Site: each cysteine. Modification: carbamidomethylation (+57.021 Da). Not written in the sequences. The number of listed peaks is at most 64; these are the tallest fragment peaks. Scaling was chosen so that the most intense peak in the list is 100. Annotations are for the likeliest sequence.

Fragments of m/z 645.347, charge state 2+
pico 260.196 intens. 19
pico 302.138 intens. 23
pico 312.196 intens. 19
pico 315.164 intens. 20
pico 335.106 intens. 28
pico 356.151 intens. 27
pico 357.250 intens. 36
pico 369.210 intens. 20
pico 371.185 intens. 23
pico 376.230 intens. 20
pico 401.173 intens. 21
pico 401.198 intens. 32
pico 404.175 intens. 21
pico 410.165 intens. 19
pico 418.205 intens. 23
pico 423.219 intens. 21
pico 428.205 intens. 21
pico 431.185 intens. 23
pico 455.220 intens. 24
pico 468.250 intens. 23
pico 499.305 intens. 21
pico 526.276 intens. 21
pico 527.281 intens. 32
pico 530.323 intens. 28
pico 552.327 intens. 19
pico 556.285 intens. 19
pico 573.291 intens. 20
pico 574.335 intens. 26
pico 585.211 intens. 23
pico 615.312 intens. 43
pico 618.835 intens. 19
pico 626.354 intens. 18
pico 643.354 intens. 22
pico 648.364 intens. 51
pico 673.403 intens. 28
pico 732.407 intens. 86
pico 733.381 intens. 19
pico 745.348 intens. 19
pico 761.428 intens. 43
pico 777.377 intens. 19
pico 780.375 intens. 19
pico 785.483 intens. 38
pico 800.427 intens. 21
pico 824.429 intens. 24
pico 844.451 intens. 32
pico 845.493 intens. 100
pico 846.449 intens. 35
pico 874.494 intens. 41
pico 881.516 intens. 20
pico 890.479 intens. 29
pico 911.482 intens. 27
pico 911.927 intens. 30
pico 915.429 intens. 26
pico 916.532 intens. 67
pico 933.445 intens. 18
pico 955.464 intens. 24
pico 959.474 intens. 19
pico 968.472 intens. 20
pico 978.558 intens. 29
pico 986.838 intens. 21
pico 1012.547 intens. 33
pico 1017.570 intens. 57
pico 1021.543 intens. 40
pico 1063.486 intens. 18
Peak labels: 356.151 [b4-H2O]; 530.323 [y4]; 643.354 [y5-H2O]; 732.407 [y6]; 845.493 [y7]; 916.532 [y8]; 1017.570 [y9]
Match: SGQTALAMELLR (prob. 90%)
Matched intensity: 21%

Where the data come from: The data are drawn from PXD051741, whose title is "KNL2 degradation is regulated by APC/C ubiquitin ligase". The sample comes from Arabidopsis thaliana. Sample conditions: extract: IgG bead affinity purification, in-gel tryptic digest. The protease used was trypsin. The experiment used maXis as its mass spectrometer.